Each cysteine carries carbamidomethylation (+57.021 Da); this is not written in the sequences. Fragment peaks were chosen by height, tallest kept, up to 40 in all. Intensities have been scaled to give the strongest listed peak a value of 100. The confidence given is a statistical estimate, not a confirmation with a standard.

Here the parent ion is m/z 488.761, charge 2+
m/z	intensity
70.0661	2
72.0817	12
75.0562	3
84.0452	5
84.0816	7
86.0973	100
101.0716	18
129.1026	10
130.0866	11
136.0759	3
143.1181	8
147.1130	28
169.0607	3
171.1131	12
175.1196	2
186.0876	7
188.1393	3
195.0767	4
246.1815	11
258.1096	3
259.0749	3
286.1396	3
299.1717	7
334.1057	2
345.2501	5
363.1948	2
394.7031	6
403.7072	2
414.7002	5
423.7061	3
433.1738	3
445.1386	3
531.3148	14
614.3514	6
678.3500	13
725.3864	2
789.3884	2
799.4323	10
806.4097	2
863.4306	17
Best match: LGQM(ox)GEVVK
Confidence: 99%
Modified residues: oxidation on M4
Explained intensity: 89%
Protein: Large ribosomal subunit protein bL9 (rplI, A1B0F6)
Species: Paracoccus denitrificans
Precursor neutral mass: 975.507 Da
Interpreted peaks: 86.10 = imm L/I, 147.11 = y1+, 101.07 = imm Q, 863.43 = y8+, 531.31 = y5+, 678.35 = y6+, 171.11 = b2+, 72.08 = imm V, 130.09 = y1-NH3+, 246.18 = y2+, 799.43 = y8-CH4SO+, 129.10 = y1-H2O+, 143.12 = a2+, 186.09 = int(GQ), 84.08 = imm K-NH3, 299.17 = b3+, 394.70 = y7-H2O++, 614.35 = y6-CH4SO+, 345.25 = y3+, 84.05 = imm E-H2O, 423.71 = y8-NH3++, 286.14 = int(GEV), 433.17 = int(M(ox)GEV), 806.41 = y7+, 403.71 = y7++, 334.11 = int(M(ox)GE), 789.39 = y7-NH3+

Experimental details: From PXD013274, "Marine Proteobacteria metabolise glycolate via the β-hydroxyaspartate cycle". Origin (species): Paracoccus denitrificans PD1222. Recorded for this sample: strain: PD1222; material: cells; time: mid-exponential phase; extract: SDS lysate, tryptic peptides (SP3). The digestion used trypsin. Measurements were performed with Q Exactive as the instrument.